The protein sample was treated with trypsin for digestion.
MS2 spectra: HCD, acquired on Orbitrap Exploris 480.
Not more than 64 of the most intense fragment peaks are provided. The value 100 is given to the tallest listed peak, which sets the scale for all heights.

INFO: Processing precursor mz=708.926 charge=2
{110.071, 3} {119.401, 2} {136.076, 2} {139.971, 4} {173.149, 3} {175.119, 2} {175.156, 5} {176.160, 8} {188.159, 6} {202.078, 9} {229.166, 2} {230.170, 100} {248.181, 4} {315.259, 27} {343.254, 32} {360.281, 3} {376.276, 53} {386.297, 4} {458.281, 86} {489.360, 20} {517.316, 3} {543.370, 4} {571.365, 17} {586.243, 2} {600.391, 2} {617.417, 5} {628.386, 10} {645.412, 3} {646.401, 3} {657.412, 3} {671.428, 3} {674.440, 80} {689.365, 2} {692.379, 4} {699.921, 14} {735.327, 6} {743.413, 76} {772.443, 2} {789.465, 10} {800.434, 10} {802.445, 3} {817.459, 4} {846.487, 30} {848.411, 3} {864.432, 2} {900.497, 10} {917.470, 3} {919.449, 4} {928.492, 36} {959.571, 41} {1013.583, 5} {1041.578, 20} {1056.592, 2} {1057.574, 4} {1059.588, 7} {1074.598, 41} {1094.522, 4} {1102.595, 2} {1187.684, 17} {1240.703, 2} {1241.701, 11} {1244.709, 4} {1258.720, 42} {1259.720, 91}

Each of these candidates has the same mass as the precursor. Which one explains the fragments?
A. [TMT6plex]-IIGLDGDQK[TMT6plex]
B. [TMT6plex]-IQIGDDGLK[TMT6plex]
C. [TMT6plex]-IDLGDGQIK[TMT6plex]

Answer C: [TMT6plex]-IDLGDGQIK[TMT6plex]. Tally of matched b and y ions: 4 for A, 6 for B and 16 for C.

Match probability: 99%
Peak assignments: 376.276 is y1, 489.360 is y2, 617.417 is y3, 674.440 is y4, 789.465 is y5, 846.487 is y6, 959.571 is y7, 1074.598 is y8, 343.254 is b1, 458.281 is b2, 571.365 is b3, 628.386 is b4, 743.413 is b5, 800.434 is b6, 928.492 is b7, 1041.578 is b8, 600.391 is y3-17, 657.412 is y4-17, 772.443 is y5-17, 1056.592 is y8-18, 1057.574 is y8-17, 315.259 is a1, 543.370 is a3, 900.497 is a7, 1013.583 is a8, 699.921 is precursor-18(2+), 230.170 is intact tag